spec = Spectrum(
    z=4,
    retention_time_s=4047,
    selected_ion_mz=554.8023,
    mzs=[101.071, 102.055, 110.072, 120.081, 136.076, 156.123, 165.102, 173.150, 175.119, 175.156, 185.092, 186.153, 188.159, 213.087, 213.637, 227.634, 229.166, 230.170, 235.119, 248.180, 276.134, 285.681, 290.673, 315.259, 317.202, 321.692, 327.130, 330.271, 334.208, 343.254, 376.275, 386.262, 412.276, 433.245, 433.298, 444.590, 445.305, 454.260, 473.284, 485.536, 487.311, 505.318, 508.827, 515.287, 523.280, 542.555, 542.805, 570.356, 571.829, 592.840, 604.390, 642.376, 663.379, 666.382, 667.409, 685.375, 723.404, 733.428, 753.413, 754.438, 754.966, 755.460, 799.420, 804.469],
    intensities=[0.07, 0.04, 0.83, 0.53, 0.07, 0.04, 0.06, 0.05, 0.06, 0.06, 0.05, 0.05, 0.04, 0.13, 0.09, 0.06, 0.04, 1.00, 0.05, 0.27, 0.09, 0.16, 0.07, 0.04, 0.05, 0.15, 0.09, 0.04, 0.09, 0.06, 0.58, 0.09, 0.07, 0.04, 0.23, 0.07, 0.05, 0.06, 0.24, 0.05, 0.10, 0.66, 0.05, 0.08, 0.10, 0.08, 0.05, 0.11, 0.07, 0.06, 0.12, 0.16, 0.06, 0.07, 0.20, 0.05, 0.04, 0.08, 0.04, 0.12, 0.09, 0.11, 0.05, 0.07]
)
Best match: DK[+229.1629]PDNFQLFQSPHGK[+229.1629] (99%)
PTMs: a TMT 6/10/11-plex tag on K2 and a TMT 6/10/11-plex tag on K15; Cleavages seen: 10 of 14; Source protein: Serotransferrin (TF, Q29443); Residues: 300-314
Fragment ions: 376.275 -> y1+, 433.298 -> y2+, 667.409 -> y4+, 334.208 -> y4++, 754.438 -> y5+, 515.287 -> y7++, 571.829 -> y8++, 473.284 -> b2+, 570.356 -> b3+, 285.681 -> b3++, 685.375 -> b4+, 799.420 -> b5+, 433.245 -> y6-NH3++, 445.305 -> a2+, 185.092 -> int SP, 213.087 -> int PD, 235.119 -> int PH, 276.134 -> int FQ, 327.130 -> int PDN, 101.071 -> Imm-Q, 110.072 -> Imm-H, 120.081 -> Imm-F, 230.170 -> cleaved tag

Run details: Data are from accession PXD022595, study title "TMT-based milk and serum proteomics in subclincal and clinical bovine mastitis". Origin (species): Bos taurus. Recorded for this sample: material: serum. Proteolytic enzyme: trypsin. The instrument used was Q Exactive.